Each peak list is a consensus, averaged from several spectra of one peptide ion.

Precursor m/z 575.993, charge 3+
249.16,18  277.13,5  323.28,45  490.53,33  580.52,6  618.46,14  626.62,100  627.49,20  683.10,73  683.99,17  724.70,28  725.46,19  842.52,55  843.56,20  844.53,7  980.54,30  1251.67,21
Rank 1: LFTLNTGHAITAYL[Label:13C(6)]GK
Estimated confidence: fairly high, 90%
Formula: C74[13C]6H126N20O22 | Monoisotopic mass: 1724.9557 Da | Bonds covered: 5 of 15 | Protein match: Mannitol-1-phosphate 5-dehydrogenase (mtlD, P09424) | Residues: 213-228 | Order not fixed by the main ion series: L1-T3, N5-G7, A9-Y13, L14-K16
Matched peaks:
323.28 → y3
490.53 → y9++
626.62 → y12++
683.10 → y13++
724.70 → y14-H2O++
842.52 → y8
843.56 → y8 isotope
1251.67 → y12

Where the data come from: Organism of origin: Escherichia coli. Fragmentation by HCD. The fragment scans are low resolution (about ±0.5 m/z).